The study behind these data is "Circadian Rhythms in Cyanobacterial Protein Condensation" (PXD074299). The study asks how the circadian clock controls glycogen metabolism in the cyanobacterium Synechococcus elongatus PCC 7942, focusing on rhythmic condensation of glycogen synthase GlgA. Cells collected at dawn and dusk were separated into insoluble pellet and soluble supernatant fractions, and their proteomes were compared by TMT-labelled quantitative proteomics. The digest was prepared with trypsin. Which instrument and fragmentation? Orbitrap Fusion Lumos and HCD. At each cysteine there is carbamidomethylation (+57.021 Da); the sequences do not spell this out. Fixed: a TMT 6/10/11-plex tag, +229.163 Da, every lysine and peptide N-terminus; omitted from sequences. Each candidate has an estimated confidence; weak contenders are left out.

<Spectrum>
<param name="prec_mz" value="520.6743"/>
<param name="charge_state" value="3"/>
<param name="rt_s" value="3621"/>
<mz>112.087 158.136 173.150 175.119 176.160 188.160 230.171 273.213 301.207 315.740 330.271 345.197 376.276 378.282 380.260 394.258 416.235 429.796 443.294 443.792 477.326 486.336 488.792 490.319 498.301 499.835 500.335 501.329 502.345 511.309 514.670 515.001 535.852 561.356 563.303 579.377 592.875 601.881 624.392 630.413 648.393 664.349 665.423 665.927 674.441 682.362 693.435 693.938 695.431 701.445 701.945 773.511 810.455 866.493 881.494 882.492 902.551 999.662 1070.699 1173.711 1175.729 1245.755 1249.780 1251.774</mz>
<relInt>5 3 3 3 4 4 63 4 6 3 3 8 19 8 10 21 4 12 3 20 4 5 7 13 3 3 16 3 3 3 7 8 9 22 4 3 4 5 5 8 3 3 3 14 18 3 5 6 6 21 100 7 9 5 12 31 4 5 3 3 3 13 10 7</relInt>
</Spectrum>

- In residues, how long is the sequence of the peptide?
  The peptide is 8 residues long.

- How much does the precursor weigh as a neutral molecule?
  1559.001 Da, calculated as (m/z − 1.00728) × 3.

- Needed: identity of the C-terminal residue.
  Lysine (K).

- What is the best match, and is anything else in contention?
  AKEVLANK
ID confidence: very high

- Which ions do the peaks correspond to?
  376.276 → y1
490.319 → y2
561.356 → y3
674.441 → y4
773.511 → y5
902.551 → y6
630.413 → y7(2+)
301.207 → b1
394.258 → b3(2+)
443.792 → b4(2+)
999.662 → b5
500.335 → b5(2+)
1070.699 → b6
535.852 → b6(2+)
592.875 → b7(2+)
273.213 → a1
514.670 → precursor-18(3+)
515.001 → precursor-17(3+)
230.171 → intact tag

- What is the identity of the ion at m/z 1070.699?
  m/z: 1070.699 | Ion: b6 | Description: the first 6 residues (AKEVLA), charge 1+

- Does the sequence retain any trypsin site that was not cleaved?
  The missed-cleavage count is 1, with no cut after K2.

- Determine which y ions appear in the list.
  y1, y2, y3, y4, y5, y6 and y7.